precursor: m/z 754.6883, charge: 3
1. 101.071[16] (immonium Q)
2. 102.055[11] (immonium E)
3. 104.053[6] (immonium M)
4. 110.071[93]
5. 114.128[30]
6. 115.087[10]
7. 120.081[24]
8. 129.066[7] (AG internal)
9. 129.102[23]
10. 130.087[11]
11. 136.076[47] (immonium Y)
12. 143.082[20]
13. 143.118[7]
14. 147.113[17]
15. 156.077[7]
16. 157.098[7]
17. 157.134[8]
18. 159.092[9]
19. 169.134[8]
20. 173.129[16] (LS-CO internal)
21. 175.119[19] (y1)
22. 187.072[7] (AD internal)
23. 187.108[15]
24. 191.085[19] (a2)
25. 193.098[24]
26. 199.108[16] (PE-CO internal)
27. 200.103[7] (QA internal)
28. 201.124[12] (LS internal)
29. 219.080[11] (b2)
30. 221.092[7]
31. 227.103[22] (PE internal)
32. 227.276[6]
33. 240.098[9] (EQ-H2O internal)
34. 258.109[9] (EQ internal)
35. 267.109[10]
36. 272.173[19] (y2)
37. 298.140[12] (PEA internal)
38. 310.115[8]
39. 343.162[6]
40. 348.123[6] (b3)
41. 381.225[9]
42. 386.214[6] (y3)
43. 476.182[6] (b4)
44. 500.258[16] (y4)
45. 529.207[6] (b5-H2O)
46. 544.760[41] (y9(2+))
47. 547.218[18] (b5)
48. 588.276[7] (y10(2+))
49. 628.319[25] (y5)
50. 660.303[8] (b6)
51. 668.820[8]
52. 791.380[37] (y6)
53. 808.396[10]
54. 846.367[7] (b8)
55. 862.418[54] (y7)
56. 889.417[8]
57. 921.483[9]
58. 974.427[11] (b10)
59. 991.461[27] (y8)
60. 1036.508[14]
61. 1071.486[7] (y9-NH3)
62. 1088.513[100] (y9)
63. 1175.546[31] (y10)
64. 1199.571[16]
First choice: SMEQAIADAGLSPEAYQNNPR [99%]
PTMs: none | Chemical formula: C94H148N28O35S | Monoisotopic mass: 2261.0383 Da | Precursor error: +2.1 ppm | Explained intensity: 61% | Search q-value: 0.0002 | Measured neutral mass: 2261.043 Da

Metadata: The digest was prepared with trypsin. Tandem mass spectra were obtained by HCD.